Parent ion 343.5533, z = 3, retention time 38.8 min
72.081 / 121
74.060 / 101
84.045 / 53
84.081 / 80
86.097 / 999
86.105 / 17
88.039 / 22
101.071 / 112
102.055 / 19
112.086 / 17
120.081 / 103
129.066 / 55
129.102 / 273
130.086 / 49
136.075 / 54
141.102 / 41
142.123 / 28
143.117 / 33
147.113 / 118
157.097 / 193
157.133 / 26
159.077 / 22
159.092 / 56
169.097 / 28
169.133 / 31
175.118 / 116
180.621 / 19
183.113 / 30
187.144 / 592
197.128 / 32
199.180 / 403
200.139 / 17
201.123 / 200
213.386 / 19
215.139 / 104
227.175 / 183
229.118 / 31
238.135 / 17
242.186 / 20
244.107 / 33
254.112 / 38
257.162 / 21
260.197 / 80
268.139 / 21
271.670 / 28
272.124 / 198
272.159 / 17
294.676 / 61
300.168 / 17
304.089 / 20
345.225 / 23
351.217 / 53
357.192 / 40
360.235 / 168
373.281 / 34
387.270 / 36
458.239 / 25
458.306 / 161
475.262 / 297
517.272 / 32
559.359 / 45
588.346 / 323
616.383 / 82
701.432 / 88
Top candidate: TLILIN[+0.9840]GKR (confidence 99%)
Modified residues: deamidation on N6
Monoisotopic mass: 1027.6390 Da
Precursor error: -0.9 ppm
Matched intensity: 61%
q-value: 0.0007
Precursor neutral mass: 1027.638 Da
Order taken from the database: T1-L2, G7-K8
Assigned peaks:
74.06 → a1
84.08 → imm K-NH3
86.10 → imm L/I
112.09 → imm R-NH3
175.12 → y1
180.62 → y3^2
187.14 → a2
197.13 → b2-H2O
199.18 → int. LI-CO
201.12 → int. IN[+0.9840]-CO
215.14 → b2
227.18 → int. LI
229.12 → int. IN[+0.9840]
238.14 → y4^2
294.68 → y5^2
351.22 → y6^2
360.24 → y3
458.24 → y4-NH3
475.26 → y4
588.35 → y5
701.43 → y6

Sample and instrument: Sample from Maribacter sp. MAR_2009_72. Experimental condition: strain: MAR_2009_72 (DSM 29384); material: cells; medium: HaHa_100V with 0.3 g/L casamino acids; treatment: galactose; dose: 2 g/L; time: harvest at OD600 0.25. Proteins were subjected to digestion with trypsin. Tandem mass spectra were obtained on Q Exactive HF by means of HCD fragmentation.